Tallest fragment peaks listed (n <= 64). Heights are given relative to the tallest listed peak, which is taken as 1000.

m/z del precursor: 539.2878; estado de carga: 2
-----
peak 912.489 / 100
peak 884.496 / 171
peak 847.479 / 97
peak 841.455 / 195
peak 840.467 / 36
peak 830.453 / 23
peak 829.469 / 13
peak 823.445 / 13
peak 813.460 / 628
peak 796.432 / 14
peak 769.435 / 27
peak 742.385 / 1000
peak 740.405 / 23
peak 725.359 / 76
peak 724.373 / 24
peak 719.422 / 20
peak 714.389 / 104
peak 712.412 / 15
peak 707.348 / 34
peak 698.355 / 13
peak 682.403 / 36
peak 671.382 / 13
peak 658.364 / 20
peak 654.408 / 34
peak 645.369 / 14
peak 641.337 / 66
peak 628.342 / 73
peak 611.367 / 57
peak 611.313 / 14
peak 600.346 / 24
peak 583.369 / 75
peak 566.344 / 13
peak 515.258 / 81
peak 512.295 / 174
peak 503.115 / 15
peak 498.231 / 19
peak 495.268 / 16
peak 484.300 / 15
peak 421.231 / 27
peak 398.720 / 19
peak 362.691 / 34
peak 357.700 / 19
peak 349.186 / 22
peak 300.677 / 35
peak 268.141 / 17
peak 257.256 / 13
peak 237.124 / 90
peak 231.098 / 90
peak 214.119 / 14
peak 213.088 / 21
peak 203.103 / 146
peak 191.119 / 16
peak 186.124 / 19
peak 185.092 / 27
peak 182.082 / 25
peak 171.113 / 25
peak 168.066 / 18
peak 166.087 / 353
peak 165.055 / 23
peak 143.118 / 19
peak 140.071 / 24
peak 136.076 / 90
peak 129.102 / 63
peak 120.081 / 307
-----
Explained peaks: y1 = 166.087; y2 = 237.124; y6 = 719.422; y7 = 847.479; b2 = 231.098; b4 = 515.258; b5 = 628.342; b6 = 742.385; b7 = 841.455; b7^2 = 421.231; b8 = 912.489; y7-NH3 = 830.453; b2-H2O = 213.088; b4-NH3 = 498.231; b5-NH3 = 611.313; b6-H2O = 724.373; b6-NH3 = 725.359; b6-H2O^2 = 362.691; b7-H2O = 823.445; a2 = 203.103; a5 = 600.346; a6 = 714.389; a7 = 813.460; a8 = 884.496; internal VA-CO = 143.118; internal VA = 171.113; internal NV-CO = 186.124; internal NV = 214.119; internal QRLN = 512.295; Imm-F = 120.081
Top hit: TEQRLNVAF
Match probability: 0.99
Lower-ranked matches: none close
Molecular formula: C47H76N14O15; Calculated mass: 1076.5615 Da; Share of listed intensity explained: 81%; Bond coverage: 7 of 8; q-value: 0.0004; Taxon: Homo sapiens; Measured neutral mass: 1076.561 Da; Residues whose order the peaks leave open: T1-E2

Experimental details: The sample was sourced from Homo sapiens. Experimental condition: material: lung tumor tissue; clinical group: non-small cell lung carcinoma; extract: MHC class I immunoprecipitation (W6/32), eluted peptides. Digestion protocol: none (no protease). Instrument | orbitrap.